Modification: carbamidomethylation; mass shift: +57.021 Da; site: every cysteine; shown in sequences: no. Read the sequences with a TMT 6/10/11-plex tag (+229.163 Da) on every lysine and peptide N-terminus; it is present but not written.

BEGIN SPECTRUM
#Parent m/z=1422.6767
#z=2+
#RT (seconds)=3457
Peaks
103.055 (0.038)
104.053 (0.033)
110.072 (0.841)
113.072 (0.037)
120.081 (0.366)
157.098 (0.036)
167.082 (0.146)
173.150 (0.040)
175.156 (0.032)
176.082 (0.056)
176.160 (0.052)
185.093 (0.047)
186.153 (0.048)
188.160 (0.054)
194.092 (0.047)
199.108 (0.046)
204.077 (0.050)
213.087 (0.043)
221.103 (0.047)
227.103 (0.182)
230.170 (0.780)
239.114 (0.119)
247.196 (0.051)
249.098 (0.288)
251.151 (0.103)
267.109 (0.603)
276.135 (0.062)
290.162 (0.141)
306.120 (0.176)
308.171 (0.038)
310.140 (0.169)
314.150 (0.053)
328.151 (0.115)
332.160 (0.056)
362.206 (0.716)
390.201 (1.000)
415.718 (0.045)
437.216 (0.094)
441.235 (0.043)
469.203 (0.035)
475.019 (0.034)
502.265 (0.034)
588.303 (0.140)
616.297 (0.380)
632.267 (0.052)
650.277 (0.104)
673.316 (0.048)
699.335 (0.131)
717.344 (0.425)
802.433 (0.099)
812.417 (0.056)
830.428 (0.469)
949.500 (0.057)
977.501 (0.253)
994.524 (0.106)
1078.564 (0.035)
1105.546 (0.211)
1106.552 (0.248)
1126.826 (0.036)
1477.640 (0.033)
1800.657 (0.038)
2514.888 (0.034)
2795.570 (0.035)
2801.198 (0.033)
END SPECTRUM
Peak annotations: 104.053 (imm M), 110.072 (imm H), 120.081 (imm F), 157.098 (int(PS-CO)), 167.082 (int(PS-H2O)), 185.093 (int(PS)), 199.108 (int(PE-CO)), 227.103 (int(PE)), 230.170 (tag ion), 239.114 (int(HE-CO)), 249.098 (int(HE-H2O)), 251.151 (int(IH)), 267.109 (int(HE)), 276.135 (int(FQ)), 308.171 (int(GIH)), 310.140 (int(PET-H2O)), 314.150 (int(PSF-H2O)), 328.151 (int(PET)), 332.160 (int(PSF)), 362.206 (a1), 390.201 (b1), 437.216 (int(GIHE)), 441.235 (int(PETL)), 469.203 (int(HETT)), 502.265 (int(PSFIG)), 588.303 (a3), 616.297 (b3), 632.267 (y5-H2O), 650.277 (y5), 699.335 (b4-H2O), 717.344 (b4), 802.433 (a5), 812.417 (b5-H2O), 830.428 (b5), 949.500 (a6), 977.501 (b6), 1105.546 (b7), 1106.552 (b7 13C)
Assignment: CPETLFQPSFIGMESAGIHETTY [high, 90%]
Modifications: only the fixed ones
Monoisotopic mass: 2843.3349 Da
Order not shown by the fragments: P2-E3, P8-I18, H19-Y23

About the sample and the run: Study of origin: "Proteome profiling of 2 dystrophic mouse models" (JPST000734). The sample derives from Mus musculus. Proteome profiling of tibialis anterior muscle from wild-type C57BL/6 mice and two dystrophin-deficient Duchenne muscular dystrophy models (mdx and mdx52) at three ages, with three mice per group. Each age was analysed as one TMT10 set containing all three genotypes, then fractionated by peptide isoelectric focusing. Sample details: strain: C57BL/6 background; material: tibialis anterior muscle; health: mixed: healthy and Duchenne muscular dystrophy models; time: 80 weeks of age; multiplexed genotypes: wild type, mdx, mdx52 (3 mice each); fraction: IEF fraction 30. Protease: trypsin. For these measurements the instrument was Q Exactive and fragmentation was done by HCD.